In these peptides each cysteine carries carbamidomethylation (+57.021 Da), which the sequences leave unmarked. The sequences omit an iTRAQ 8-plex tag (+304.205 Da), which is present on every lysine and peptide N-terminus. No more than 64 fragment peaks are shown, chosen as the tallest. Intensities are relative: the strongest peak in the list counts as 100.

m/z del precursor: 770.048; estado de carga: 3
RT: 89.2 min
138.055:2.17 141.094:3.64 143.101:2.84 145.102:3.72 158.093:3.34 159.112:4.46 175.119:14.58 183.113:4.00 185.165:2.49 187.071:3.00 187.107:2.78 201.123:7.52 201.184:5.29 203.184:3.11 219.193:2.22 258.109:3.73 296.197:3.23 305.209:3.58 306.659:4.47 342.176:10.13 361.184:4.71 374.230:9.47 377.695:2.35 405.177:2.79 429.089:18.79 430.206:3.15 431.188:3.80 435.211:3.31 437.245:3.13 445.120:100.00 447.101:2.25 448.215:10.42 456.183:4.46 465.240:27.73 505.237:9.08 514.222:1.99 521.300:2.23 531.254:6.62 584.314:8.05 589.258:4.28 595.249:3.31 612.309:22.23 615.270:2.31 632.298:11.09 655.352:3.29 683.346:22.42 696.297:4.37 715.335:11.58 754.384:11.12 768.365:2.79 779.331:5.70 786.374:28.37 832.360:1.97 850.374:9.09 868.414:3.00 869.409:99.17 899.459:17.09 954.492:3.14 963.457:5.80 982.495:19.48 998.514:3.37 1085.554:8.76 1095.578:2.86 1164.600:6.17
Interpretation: CFAADIISVLAM[+15.9949]TM[+15.9949]SGER
How sure: near certain, 99%
Modified residues: oxidation on M12 and oxidation on M14; Explained intensity: 55%; Source protein: 26S proteasome non-ATPase regulatory subunit 2 (Psmd2, Q4FZT9); Precursor neutral mass: 2307.122 Da; Order taken from the database: S8-M12, G16-E17
Assigned peaks: [(175.12, "y1"), (361.18, "y3"), (448.22, "y4"), (595.25, "y5"), (696.30, "y6"), (465.24, "b1"), (612.31, "b2"), (683.35, "b3"), (754.38, "b4"), (869.41, "b5"), (982.50, "b6"), (1095.58, "b7"), (158.09, "y1-NH3"), (430.21, "y4-H2O"), (431.19, "y4-NH3"), (531.25, "y5-CH4SO"), (632.30, "y6-CH4SO"), (779.33, "y7-CH4SO"), (850.37, "y8-CH4SO"), (963.46, "y9-CH4SO"), (1164.60, "b8-H2O"), (437.25, "a1"), (584.31, "a2"), (655.35, "a3"), (954.49, "a6"), (159.11, "SV-CO internal"), (183.11, "IS-H2O internal"), (187.07, "AD internal"), (187.11, "SV internal"), (201.12, "IS internal"), (258.11, "AAD internal"), (405.18, "FAAD internal"), (305.21, "whole tag")]

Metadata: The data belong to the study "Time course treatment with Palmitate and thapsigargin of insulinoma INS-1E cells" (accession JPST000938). The sample derives from Rattus rattus. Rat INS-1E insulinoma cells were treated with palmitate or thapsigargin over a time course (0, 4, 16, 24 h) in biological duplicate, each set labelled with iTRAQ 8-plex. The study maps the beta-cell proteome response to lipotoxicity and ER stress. Sample details: material: INS-1E insulinoma cells; strain: INS-1E. Enzyme used for proteolysis: trypsin. Instrument = LTQ Orbitrap Velos; fragmentation = HCD.